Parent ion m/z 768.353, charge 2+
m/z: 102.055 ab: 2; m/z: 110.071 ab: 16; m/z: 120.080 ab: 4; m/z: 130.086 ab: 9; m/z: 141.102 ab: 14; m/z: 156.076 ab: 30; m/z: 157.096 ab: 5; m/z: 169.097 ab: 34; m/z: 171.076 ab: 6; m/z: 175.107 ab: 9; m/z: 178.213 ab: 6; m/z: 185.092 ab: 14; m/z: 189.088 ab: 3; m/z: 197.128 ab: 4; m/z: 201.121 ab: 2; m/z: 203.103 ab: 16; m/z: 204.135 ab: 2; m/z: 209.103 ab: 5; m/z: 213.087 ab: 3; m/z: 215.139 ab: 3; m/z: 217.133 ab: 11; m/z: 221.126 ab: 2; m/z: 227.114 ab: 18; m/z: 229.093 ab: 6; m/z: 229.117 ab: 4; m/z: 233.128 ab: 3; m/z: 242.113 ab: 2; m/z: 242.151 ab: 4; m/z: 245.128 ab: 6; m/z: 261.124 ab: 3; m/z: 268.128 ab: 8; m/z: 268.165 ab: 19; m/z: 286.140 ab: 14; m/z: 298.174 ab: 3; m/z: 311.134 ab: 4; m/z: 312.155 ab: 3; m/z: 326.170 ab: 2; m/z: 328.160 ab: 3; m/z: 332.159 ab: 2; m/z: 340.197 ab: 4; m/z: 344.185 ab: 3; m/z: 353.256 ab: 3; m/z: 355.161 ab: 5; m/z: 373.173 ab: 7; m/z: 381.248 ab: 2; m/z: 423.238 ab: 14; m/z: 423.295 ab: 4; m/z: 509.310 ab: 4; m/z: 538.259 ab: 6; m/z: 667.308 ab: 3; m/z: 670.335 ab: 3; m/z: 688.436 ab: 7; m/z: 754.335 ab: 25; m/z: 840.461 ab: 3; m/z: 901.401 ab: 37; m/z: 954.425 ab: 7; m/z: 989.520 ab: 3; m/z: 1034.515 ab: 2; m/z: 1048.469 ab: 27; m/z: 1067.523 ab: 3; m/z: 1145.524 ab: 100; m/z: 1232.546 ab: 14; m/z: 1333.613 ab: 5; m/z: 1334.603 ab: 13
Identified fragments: 423.238 is y(3)+, 538.259 is y(4)+, 667.308 is y(5)+, 754.335 is y(6)+, 901.401 is y(7)+, 1048.469 is y(8)+, 1145.524 is y(9)+, 1232.546 is y(10)+, 1333.613 is y(11)+, 203.103 is b(2)+, 185.092 is b(2)-H2O+, 286.140 is b(3)-H2O+, 373.173 is b(4)-H2O+, 175.107 is a(2)+, 171.076 is internal TS-H2O, 189.088 is internal TS, 217.133 is internal PF-CO, 245.128 is internal PF, 332.159 is internal SPF, 102.055 is immonium E, 120.080 is immonium F
Rank 1: TTTSPFFSEDTFR, probability 99%
Modified residues: none
Theoretical neutral mass: 1534.6940 Da
Explained intensity: 53%
Bonds covered: 9 of 12
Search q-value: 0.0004
Order taken from the database: T11-R13

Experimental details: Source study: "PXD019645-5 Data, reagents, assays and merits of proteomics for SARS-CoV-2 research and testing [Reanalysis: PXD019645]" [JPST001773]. Cleavage enzyme: trypsin. Spectra from Orbitrap Fusion Lumos.